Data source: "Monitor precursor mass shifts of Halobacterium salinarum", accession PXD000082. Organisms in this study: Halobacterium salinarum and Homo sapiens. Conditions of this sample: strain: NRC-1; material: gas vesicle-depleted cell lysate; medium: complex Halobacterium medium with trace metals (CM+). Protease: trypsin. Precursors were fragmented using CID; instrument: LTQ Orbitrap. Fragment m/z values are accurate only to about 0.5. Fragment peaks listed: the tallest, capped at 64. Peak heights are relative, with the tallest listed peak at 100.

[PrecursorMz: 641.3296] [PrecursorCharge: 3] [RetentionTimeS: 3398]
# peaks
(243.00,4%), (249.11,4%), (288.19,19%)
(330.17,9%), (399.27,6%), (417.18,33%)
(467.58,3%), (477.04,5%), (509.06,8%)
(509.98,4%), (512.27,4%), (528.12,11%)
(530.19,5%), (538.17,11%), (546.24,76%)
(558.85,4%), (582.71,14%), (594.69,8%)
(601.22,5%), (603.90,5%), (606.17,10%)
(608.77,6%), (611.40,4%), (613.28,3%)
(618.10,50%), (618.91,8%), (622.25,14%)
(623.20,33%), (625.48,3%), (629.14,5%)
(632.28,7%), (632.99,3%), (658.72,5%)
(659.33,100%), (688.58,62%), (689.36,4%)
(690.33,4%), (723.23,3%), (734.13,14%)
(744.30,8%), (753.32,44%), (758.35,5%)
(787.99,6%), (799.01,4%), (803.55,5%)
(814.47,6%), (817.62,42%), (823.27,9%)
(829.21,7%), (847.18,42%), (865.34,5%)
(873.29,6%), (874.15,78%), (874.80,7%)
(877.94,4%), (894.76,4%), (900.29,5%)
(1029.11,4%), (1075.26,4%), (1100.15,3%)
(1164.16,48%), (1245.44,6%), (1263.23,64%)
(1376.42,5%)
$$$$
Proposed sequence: YITVEQLSDDVLEEIR
Assignment confidence: 99%
Mods: none; Precursor mass error: -0.6 ppm; Backbone bonds with an ion: 13 of 15; Observed mass: 1920.967 Da; Cleavage: one end was not made by the enzyme; Residues the ladder does not order: Y1-I2, T3-V4
Fragment annotation:
249.11 a2
288.19 y2
330.17 y5^2
417.18 y3
467.58 b8^2
477.04 b4
528.12 y4-H2O
538.17 y9^2
546.24 y4
582.71 b10^2
594.69 y10^2
606.17 b5
623.20 b11-H2O^2
632.28 b11^2
658.72 y11^2
659.33 y5
688.58 b12^2
723.23 y12^2
734.13 b6
744.30 b13-H2O^2
753.32 b13^2
758.35 y6
817.62 b14^2
823.27 y14^2
847.18 b7
865.34 b15-H2O^2
873.29 y7
874.15 b15^2
1075.26 y9
1245.44 b11-H2O
1263.23 b11
1376.42 b12